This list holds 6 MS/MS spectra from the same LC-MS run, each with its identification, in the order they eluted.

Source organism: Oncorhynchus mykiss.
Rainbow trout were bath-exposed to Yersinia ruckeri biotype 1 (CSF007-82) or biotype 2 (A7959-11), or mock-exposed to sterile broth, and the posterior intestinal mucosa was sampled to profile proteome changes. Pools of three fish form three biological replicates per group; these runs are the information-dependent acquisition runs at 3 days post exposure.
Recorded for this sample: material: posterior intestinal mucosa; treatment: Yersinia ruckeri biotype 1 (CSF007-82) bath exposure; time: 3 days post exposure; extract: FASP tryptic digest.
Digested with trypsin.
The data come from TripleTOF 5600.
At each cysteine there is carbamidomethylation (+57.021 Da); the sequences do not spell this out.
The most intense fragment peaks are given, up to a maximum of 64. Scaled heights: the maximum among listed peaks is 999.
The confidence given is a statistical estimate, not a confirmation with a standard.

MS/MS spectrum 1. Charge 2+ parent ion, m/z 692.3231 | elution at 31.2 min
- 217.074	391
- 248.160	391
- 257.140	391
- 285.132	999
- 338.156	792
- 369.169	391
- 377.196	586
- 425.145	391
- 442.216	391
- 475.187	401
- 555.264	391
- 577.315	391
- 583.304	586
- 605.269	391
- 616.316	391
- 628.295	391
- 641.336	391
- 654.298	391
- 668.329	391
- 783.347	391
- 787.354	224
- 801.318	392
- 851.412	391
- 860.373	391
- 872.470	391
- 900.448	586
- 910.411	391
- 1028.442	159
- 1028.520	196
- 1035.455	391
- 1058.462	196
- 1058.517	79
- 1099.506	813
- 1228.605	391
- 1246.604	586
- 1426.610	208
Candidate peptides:
- HFAGAVCYETTK (prob. 90%)
Chemical formula: C61H90N16O19S | Neutral mass: 1382.632 Da
Fragment annotation:
  248.160 y2
  1099.506 y10
  285.132 b2
  583.304 b6
  1035.455 b9
  783.347 y6-H2O
  338.156 b3-H2O
  257.140 a2

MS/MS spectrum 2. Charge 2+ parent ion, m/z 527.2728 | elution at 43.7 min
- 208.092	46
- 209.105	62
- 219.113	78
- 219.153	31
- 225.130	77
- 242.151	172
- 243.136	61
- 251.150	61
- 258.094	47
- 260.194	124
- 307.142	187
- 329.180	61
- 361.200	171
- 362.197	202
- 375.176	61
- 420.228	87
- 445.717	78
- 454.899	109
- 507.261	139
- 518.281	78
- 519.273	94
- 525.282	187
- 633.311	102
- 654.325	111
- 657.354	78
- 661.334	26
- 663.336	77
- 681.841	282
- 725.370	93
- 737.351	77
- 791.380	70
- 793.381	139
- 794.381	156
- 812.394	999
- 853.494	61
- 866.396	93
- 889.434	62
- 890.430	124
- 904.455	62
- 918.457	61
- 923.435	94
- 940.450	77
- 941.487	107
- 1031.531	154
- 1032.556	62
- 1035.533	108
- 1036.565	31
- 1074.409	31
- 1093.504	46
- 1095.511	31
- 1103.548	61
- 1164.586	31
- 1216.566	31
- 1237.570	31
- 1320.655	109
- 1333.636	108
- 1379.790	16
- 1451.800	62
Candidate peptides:
- IQSAFSLCK (prob. 99%)
Chemical formula: C46H76N12O14S | Neutral mass: 1052.531 Da
Fragment annotation:
  307.142 y2
  420.228 y3
  507.261 y4
  654.325 y5
  725.370 y6
  812.394 y7
  940.450 y8
  242.151 b2
  329.180 b3
  794.381 y7-H2O
  923.435 y8-NH3
  889.434 b8-H2O

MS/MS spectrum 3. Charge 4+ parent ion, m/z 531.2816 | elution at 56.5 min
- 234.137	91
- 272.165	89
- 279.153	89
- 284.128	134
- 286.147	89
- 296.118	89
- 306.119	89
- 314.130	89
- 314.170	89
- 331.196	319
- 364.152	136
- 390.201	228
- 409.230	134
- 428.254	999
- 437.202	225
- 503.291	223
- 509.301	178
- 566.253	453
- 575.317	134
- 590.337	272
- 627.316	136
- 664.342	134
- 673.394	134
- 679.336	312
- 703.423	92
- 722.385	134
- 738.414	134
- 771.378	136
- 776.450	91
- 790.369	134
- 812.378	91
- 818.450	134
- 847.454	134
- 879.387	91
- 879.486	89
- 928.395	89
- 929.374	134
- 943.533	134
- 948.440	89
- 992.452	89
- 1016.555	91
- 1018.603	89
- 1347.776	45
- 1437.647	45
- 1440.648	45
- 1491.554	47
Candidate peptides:
- LEGHELPTDLPEHLIPPSK (prob. 90%)
Chemical formula: C96H152N24O30 | Neutral mass: 2121.097 Da
Fragment annotation:
  331.196 y3
  428.254 y4
  722.385 y13(2+)
  566.253 b5
  679.336 b6
  992.452 b9
  314.170 y3-NH3
  272.165 a3
  314.130 int(PTD)

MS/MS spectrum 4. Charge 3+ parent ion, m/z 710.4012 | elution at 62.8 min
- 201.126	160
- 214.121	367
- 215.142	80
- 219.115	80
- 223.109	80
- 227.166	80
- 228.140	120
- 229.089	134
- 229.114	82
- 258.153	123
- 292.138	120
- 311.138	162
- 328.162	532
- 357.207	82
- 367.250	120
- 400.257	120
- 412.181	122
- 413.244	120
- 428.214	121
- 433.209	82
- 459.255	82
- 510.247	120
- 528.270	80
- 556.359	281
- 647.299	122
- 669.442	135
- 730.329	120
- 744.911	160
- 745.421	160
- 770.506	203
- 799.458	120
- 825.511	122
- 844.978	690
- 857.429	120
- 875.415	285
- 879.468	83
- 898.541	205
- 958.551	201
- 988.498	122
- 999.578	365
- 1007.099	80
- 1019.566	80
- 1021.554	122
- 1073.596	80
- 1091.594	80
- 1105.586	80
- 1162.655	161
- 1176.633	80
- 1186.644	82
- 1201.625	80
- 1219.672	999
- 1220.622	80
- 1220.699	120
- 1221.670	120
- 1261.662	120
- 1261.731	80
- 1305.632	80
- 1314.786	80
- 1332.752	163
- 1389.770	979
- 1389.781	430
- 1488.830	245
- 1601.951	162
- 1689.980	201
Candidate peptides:
- VNNISLVGLGYTQTLRPGVK (prob. 90%)
Chemical formula: C95H161N27O28 | Neutral mass: 2128.182 Da
Fragment annotation:
  400.257 y4
  556.359 y5
  669.442 y6
  898.541 y8
  999.578 y9
  1162.655 y10
  1219.672 y11
  1332.752 y12
  1389.781 y13
  1488.830 y14
  1601.951 y15
  844.978 y16(2+)
  958.551 y18(2+)
  214.121 b2
  328.162 b3
  528.270 b5
  311.138 b3-NH3

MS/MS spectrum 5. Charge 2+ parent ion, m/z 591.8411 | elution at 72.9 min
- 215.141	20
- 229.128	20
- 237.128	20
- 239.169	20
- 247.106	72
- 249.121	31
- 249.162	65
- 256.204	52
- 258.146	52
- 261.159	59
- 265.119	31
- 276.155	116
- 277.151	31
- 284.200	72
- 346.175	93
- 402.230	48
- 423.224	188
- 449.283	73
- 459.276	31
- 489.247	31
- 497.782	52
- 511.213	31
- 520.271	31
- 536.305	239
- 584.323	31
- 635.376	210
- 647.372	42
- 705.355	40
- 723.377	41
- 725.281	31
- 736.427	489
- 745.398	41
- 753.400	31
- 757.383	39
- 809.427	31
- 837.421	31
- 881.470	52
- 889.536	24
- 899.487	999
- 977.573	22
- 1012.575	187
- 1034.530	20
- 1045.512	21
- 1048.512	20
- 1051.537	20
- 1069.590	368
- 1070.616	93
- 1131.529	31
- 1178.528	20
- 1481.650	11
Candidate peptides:
- LGIYTVLFEK (prob. 99%)
Chemical formula: C58H91N11O15 | Neutral mass: 1181.668 Da
Fragment annotation:
  276.155 y2
  423.224 y3
  536.305 y4
  635.376 y5
  736.427 y6
  899.487 y7
  1012.575 y8
  1069.590 y9
  284.200 b3
  647.372 b6
  258.146 y2-H2O
  881.470 y7-H2O
  497.782 y8-H2O(2+)
  256.204 a3
  247.106 int(YT-H2O)
  261.159 int(LF)
  265.119 int(YT)

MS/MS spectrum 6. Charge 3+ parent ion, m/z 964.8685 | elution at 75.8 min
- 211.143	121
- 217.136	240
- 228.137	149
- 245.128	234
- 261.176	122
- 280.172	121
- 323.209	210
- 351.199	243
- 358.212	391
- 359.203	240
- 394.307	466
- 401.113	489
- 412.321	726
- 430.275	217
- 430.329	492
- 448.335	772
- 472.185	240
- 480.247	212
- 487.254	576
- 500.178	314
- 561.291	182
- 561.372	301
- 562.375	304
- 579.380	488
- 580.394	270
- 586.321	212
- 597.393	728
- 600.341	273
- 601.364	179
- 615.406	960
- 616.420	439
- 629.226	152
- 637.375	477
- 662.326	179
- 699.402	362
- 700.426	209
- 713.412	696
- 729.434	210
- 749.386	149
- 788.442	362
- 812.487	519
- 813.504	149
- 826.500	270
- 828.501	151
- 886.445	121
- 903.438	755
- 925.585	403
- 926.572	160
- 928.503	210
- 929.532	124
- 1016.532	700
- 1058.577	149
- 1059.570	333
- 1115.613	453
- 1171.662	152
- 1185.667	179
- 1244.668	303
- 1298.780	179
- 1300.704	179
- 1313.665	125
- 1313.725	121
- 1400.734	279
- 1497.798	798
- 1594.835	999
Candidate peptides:
- VPFLELLIPLYPPGVEVLDNLTTSPR (prob. 90%)
Chemical formula: C137H218N30O38 | Neutral mass: 2891.584 Da
Fragment annotation:
  359.203 y3
  561.291 y5
  788.442 y7
  903.438 y8
  1016.532 y9
  1115.613 y10
  1244.668 y11
  1400.734 y13
  1497.798 y14
  749.386 y14(2+)
  1594.835 y15
  586.321 b5
  699.402 b6
  812.487 b7
  925.585 b8
  1298.780 b11
  351.199 int(PPGV)
  358.212 int(PFL)
  480.247 int(PPGVE)
  487.254 int(PFLE)
  600.341 int(PFLEL)